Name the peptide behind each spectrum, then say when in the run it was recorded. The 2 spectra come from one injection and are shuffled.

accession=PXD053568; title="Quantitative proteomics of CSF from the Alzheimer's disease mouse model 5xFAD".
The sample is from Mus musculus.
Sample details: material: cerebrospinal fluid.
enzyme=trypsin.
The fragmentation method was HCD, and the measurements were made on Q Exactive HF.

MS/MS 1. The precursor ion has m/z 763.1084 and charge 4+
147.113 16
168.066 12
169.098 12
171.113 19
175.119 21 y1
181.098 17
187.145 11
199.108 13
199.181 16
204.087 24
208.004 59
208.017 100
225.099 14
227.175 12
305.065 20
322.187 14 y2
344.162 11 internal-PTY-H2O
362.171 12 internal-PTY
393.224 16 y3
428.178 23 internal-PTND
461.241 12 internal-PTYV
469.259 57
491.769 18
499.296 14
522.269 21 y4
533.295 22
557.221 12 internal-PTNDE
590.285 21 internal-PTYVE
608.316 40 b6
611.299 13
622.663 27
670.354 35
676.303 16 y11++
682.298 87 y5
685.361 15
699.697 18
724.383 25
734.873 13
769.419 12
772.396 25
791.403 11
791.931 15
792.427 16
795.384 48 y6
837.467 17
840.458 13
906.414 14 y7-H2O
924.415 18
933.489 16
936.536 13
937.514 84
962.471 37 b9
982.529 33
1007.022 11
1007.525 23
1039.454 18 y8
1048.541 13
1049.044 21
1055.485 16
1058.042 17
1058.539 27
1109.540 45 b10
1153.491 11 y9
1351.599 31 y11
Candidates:
1) AALSHQPQEFPTYVEPTNDEIC[Carbamidomethyl]EAFR: 0.99
Elution time: 88.7 minutes

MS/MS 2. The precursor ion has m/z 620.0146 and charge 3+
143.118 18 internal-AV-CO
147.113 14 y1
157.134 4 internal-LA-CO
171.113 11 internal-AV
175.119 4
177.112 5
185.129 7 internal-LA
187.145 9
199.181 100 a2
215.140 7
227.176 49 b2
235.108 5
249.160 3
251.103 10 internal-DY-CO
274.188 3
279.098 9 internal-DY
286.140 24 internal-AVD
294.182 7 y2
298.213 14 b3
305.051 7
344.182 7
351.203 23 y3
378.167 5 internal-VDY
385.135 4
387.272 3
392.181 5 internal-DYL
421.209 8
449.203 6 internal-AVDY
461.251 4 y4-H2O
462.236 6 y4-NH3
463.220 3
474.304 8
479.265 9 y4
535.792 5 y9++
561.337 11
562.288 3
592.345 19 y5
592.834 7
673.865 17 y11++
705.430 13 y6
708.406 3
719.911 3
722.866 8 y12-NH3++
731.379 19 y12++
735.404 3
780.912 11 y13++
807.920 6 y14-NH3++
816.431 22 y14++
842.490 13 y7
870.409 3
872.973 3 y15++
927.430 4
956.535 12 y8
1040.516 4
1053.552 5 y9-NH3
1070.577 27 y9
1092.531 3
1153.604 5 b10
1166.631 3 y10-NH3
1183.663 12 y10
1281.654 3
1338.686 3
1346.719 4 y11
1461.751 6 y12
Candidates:
1) LLAVDYLNNHLLQGFK: 0.99
Elution time: 104.3 minutes